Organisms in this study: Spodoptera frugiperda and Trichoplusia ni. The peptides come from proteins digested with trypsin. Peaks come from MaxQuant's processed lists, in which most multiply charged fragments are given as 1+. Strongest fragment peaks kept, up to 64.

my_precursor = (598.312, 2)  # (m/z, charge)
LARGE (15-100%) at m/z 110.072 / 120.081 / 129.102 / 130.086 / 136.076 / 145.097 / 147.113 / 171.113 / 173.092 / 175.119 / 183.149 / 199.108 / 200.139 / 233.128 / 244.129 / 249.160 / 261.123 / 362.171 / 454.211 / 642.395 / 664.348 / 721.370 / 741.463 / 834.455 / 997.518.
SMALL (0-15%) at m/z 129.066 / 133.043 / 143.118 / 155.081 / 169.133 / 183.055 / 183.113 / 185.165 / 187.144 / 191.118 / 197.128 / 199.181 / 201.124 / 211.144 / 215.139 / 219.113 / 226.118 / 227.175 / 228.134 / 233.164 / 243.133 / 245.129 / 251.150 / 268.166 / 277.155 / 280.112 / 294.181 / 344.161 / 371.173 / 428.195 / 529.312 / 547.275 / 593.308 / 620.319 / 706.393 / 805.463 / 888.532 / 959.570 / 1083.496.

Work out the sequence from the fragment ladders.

The precursor ion at m/z 598.312 carries charge 2+, so its neutral mass is 1194.609 Da.

y ladder, starting at 19.018 for water plus a proton, read from the C-terminus:
y1 147.113: +128.095 = K
y2 294.181: +147.068 = F
y3 454.211: +160.030 = C(+57.02)
y5 664.348: +210.137 = a gap that fits L/I + P (order open)
y6 721.370: +57.022 = G
y7 834.455: +113.085 = L/I
y8 997.518: +163.063 = Y
From: last y ion; to: whole peptide (MH+); difference: 198.10 = a gap that fits P + T (order open)

In the b series, reading runs from the N-terminus and begins at a proton (1.007):
b2 199.108: +198.101 = a gap that fits P + T (order open)
b3 362.171: +163.063 = Y

From these steps alone: <198.101>YLG<210.137>C(+57.02)FK. Read L as L or I.

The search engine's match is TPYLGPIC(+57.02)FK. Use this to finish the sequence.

The gap of 198.101 is TP, calculated 198.100.
The gap of 210.137 is PI, calculated 210.137.
Its calculated mass is 1194.611 Da, and the precursor gives 1194.609.

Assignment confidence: 99%
Marked peaks:
imm(F): 120.081
y1-H2O: 129.102
y1-NH3: 130.086
imm(C(cam)): 133.043
imm(Y): 136.076
y1: 147.113
int(GP): 155.081
a2: 171.113
int(PI-CO): 183.149
b2: 199.108
int(PI): 211.144
int(PY-CO): 233.128
int(PY): 261.123
int(LGP): 268.166
y2-NH3: 277.155
y2: 294.181
b3-H2O: 344.161
b3: 362.171
int(PIC(+57.02)): 371.173
int(GPIC(+57.02)): 428.195
y3: 454.211
y5: 664.348
y6: 721.370
y7: 834.455
y8: 997.518